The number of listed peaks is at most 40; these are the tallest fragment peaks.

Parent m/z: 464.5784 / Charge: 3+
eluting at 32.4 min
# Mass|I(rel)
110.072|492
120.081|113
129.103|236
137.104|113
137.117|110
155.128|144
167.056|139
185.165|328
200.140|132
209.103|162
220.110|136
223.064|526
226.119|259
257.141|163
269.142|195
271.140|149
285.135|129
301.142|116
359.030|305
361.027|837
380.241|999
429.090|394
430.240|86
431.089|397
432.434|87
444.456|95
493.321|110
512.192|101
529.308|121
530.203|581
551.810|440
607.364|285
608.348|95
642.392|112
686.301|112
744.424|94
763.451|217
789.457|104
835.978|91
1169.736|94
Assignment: AHSSM(ox)VGVNLPQK(+8) (0.99)
Modified residues: oxidation on M5 and a heavy SILAC label on K13 | Elemental formula: C52[13C]6H98N16[15N]2O19S | Bond coverage: 8 of 12 | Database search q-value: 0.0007 | Source protein: Phosphoglycerate kinase 1 (PGK1, P00558) | Residues: 172-184 | Protein's organism: Homo sapiens | Order not shown by the fragments: A1-H2, S3-M5, P11-Q12
Peak labels: y3 380.241, b5 530.203, imm(H) 110.072, y5 607.364, y7 763.451, b2 209.103, int. GVN 271.140, y1 155.128, b7 686.301, y1-H2O 137.117, y4 493.321, b5-H2O 512.192

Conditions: Species of origin: Homo sapiens. Sample details: strain: MKN-45; material: cells; health: stomach cancer; fraction: fraction 7. Proteolysis: trypsin. For these measurements the instrument was Q Exactive and fragmentation was done by HCD.